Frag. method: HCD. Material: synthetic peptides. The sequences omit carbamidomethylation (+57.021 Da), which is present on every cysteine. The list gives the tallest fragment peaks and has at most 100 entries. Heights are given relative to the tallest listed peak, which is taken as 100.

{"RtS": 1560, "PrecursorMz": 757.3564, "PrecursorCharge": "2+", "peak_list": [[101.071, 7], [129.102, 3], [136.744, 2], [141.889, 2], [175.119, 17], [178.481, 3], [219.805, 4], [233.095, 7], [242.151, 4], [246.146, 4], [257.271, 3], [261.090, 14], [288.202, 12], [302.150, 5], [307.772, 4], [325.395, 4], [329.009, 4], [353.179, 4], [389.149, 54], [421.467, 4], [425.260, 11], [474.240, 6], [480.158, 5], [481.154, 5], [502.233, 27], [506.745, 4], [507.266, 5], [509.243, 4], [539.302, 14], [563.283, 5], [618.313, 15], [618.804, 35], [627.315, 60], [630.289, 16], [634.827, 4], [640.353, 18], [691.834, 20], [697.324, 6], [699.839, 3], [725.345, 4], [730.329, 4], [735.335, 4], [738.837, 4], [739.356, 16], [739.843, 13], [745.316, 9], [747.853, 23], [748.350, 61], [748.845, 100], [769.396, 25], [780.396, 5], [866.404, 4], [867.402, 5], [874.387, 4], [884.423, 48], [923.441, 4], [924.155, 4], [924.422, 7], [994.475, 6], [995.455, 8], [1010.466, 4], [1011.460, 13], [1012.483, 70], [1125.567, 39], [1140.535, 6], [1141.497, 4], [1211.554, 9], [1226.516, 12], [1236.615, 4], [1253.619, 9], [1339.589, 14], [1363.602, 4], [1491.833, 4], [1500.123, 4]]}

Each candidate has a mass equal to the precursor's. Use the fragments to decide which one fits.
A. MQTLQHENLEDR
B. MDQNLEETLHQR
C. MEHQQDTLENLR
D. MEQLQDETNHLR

Candidate D. Matched ions (b and y): 5 for A, 4 for B, 8 for C and 21 for D.

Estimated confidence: firm
Matched peaks: imm. Q (101.071), y1 (175.119), a2 (233.095), int. QL (242.151), b2 (261.090), y2 (288.202), b3 (389.149), y3 (425.260), a4 (474.240), b4 (502.233), y8++ (506.745), y4 (539.302), y9++ (563.283), y10-H2O++ (618.313), y10-NH3++ (618.804), y10++ (627.315), b5 (630.289), y5 (640.353), y11++ (691.834), b6 (745.316), precursor-H2O++ (748.350), precursor-NH3++ (748.845), y6 (769.396), y7-H2O (866.404), y7-NH3 (867.402), y7 (884.423), y8-H2O (994.475), y8-NH3 (995.455), y8 (1012.483), y9 (1125.567), b10 (1226.516), y10-NH3 (1236.615), y10 (1253.619), b11 (1339.589)